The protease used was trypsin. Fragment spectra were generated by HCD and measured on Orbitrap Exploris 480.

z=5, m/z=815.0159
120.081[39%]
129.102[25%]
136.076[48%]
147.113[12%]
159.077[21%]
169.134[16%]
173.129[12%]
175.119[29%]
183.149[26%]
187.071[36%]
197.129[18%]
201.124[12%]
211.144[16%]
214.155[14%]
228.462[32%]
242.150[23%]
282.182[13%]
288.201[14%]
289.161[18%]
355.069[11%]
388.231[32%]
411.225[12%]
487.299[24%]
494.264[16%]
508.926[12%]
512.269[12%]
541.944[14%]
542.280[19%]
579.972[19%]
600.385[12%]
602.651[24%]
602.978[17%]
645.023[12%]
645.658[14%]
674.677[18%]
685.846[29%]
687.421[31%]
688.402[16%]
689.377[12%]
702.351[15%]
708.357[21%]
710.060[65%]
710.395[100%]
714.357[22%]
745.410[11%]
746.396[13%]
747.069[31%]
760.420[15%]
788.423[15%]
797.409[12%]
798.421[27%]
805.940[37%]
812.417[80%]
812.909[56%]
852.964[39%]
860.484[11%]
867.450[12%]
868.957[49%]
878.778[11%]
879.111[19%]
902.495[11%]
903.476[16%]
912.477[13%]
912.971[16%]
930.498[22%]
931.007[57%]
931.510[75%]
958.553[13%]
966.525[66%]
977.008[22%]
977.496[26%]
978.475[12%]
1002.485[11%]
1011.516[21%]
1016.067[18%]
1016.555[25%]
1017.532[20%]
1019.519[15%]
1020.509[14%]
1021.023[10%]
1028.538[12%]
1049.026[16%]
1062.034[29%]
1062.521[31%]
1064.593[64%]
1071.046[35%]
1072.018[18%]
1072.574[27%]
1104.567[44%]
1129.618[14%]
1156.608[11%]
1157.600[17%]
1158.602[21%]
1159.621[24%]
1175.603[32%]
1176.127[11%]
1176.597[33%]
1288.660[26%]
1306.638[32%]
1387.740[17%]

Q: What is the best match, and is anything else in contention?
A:
1. RVETSEHFRIDGPVISESTPIAETIMASSNESLVVNR (prob. 0.99)

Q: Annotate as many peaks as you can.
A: 812.417: b14^2 | 868.957: b15^2 | 1104.567: y10 | 120.081: b2-NH3^2 | 1071.046: b19^2 | 1176.597: y11 isotope | 1306.638: y12 | 1175.603: y11 | 388.231: y3 | 687.421: y6 | 1062.521: b19-NH3^2 | 1062.034: b19-H2O^2 | 685.846: b11^2 | 175.119: y1 | 487.299: y4 | 977.008: b17^2 | 714.357: b12^2 | 930.498: y8 | 1158.602: y11-H2O isotope | 1011.516: b18-H2O^2 | 1017.532: y9 | 542.280: b14^3 isotope | 289.161: y2 | 1157.600: y11-H2O | 912.971: b16^2 isotope | 903.476: b16-H2O^2 | 702.351: b6 | 1020.509: b18^2 | 541.944: b14^3 | 282.182: int(PIA) | 912.477: b16^2 | 600.385: y5 | 512.269: int(PIAET) | 411.225: int(PIAE) | 508.926: b13^3

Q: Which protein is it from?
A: Lamina-associated polypeptide 2, isoforms beta/gamma (TMPO, P42167), residues 261 to 297.

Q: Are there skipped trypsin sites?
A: Missed cleavage count: 2; located after R1 and R9.